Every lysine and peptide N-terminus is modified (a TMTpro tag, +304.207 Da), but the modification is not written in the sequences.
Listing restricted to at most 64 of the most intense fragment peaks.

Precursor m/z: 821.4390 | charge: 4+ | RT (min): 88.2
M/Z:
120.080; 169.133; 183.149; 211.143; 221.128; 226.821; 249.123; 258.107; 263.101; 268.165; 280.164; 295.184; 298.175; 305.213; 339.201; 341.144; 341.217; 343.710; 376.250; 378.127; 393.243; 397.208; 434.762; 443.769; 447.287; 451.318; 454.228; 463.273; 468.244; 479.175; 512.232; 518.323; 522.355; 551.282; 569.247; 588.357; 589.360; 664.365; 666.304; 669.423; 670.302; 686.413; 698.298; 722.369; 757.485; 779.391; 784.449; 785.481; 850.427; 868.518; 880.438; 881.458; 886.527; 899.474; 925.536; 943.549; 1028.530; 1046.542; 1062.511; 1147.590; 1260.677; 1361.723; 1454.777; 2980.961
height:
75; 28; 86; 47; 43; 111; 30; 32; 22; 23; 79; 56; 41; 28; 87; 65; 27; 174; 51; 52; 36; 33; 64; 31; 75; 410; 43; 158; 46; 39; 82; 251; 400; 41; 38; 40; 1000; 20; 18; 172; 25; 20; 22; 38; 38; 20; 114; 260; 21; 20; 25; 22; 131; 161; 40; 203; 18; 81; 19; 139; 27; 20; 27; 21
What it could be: {"AAAAPVTGPLADDPIQETITFDDFAK": "near certain"}
Modified residues: only the fixed ones
Chemical formula: C136[13C]14H234N30[15N]4O47
Precursor mass error: -1.5 ppm
Share of listed intensity explained: 81%
Bonds covered: 18 of 25
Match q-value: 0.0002
What each peak is: y1 = 451.318, y2 = 522.355, y3 = 669.423, y4 = 784.449, y5 = 899.474, y6 = 1046.542, y7 = 1147.590, y8 = 1260.677, y9 = 1361.723, b1 = 376.250, b2 = 447.287, b3 = 518.323, b4 = 589.360, b5 = 686.413, b6 = 785.481, b7 = 886.527, b8 = 943.549, b13 = 1454.777, y5-H2O = 881.458, y6-H2O = 1028.530, b7-H2O = 868.518, b8-H2O = 925.536, a6 = 757.485, PL-CO internal = 183.149, PL internal = 211.143, TF-CO internal = 221.128, TF internal = 249.123, QE internal = 258.107, FD internal = 263.101, APV internal = 268.165, PVT-H2O internal = 280.164, PVT internal = 298.175, PIQ internal = 339.201, FDD internal = 378.127, PLAD internal = 397.208, DPIQ internal = 454.228, PIQE internal = 468.244, TFDD internal = 479.175, PLADD internal = 512.232, imm F = 120.080, cleaved tag = 305.213

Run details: Protein digestion was performed with trypsin. Which instrument? Orbitrap Fusion Lumos.